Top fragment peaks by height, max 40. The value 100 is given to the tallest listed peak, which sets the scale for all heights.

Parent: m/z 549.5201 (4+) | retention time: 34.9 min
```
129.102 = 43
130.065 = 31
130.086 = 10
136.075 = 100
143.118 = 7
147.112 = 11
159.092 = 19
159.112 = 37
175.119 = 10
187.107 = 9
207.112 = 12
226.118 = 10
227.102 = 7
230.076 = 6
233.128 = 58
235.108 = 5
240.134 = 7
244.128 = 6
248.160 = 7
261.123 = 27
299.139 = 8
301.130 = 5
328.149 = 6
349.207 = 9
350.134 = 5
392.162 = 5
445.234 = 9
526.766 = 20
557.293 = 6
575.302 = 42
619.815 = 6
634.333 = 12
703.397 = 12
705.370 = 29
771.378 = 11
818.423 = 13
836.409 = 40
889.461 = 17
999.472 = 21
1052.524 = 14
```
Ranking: {"NDEKNWGLSVYADKPETTK": "99%"}
PTMs: none | Chemical formula: C96H147N25O34 | Theoretical neutral mass: 2194.0542 Da | Precursor mass error: -1.3 ppm | Share of listed intensity explained: 59% | Bonds covered: 11 of 18 | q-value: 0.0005 | Measured neutral mass: 2194.051 Da | Order not shown by the fragments: N1-D2, E3-N5, W6-L8, S9-V10, P15-E16
Identified fragments:
```
129.102 = 43 = y1-H2O
130.065 = 31 = unknown
130.086 = 10 = y1-NH3
136.075 = 100 = Imm-Y
143.118 = 7 = unknown
147.112 = 11 = y1
159.092 = 19 = Imm-W
159.112 = 37 = internal SV-CO
175.119 = 10 = unknown
187.107 = 9 = internal SV
207.112 = 12 = unknown
226.118 = 10 = unknown
227.102 = 7 = internal PE
230.076 = 6 = b2
233.128 = 58 = unknown
235.108 = 5 = b4-H2O^2+
240.134 = 7 = unknown
244.128 = 6 = internal DK
248.160 = 7 = y2
261.123 = 27 = unknown
299.139 = 8 = unknown
301.130 = 5 = b5^2+
328.149 = 6 = internal PET
349.207 = 9 = y3
350.134 = 5 = internal YAD
392.162 = 5 = unknown
445.234 = 9 = y8^2+
526.766 = 20 = y9^2+
557.293 = 6 = y5-H2O
575.302 = 42 = y5
619.815 = 6 = y11^2+
634.333 = 12 = unknown
703.397 = 12 = y6
705.370 = 29 = unknown
771.378 = 11 = unknown
818.423 = 13 = y7
836.409 = 40 = unknown
889.461 = 17 = y8
999.472 = 21 = unknown
1052.524 = 14 = y9
```

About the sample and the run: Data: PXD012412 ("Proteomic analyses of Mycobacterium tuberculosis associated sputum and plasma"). Species in the dataset: Mycobacterium tuberculosis and Homo sapiens. The digestion used trypsin. The instrument in this experiment was Q Exactive; ions were fragmented by HCD.